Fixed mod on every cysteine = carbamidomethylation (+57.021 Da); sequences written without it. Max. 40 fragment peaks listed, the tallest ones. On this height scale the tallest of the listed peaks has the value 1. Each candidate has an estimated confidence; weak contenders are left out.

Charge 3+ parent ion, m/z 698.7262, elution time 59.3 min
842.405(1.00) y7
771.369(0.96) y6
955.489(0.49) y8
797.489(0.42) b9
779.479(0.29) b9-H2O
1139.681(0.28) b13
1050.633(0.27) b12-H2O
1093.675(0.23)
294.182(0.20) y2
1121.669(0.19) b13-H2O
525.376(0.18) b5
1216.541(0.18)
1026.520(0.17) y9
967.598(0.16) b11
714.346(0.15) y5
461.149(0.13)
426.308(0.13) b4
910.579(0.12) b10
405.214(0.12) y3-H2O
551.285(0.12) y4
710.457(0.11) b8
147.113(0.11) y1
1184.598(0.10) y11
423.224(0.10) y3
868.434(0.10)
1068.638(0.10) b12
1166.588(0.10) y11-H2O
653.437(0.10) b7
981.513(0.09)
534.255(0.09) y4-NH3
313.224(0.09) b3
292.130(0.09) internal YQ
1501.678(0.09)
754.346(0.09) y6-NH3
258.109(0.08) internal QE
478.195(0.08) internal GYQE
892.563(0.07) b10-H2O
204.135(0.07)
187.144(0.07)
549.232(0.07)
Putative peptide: KAIIVGAGSLGTALAGYQEFK
Match probability: 0.99
Also possible: none
Formula: C96H156N24O28; Calculated monoisotopic mass: 2093.1521 Da; Precursor error: +2.2 ppm; Matched intensity: 86%; Bonds covered: 17 of 20; Protein match: Redox-sensing transcriptional repressor Rex (rex, A0AAE6ISE7); Position in protein: 86-106; Measured neutral mass: 2093.157 Da

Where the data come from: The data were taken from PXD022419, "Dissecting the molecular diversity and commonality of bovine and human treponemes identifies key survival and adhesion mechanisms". Digestion was done with trypsin. Spectra from Q Exactive.